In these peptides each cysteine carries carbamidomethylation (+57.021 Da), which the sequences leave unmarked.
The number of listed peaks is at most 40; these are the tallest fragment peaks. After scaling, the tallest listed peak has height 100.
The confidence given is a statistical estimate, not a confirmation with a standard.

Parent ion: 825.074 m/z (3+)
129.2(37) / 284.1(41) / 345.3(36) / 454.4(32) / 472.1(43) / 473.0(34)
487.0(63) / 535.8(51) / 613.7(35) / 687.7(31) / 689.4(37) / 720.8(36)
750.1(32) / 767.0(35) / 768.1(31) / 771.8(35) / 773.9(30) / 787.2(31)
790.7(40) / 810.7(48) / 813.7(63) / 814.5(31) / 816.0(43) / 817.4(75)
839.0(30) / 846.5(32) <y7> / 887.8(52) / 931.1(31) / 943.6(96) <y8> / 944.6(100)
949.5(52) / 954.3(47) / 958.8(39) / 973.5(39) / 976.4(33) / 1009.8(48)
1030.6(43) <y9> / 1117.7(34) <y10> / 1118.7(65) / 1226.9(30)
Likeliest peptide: EGDEVSAGQVVATISSPETEAQLR
Conf.: toss-up, 60%
Next best: n/a

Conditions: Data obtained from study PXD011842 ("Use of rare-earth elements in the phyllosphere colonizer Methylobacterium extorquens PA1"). This one is from Methylorubrum extorquens PA1. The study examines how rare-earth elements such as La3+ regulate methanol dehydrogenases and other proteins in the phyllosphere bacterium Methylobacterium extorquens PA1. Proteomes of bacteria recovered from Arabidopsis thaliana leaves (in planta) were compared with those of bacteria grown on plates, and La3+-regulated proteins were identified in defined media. Sample conditions: strain: PA1; material: bacterial cells; setting: in planta (Arabidopsis thaliana phyllosphere). Digestion: trypsin. Instrument = Orbitrap Fusion; fragmentation = HCD. Fragment tolerance: 0.5 m/z.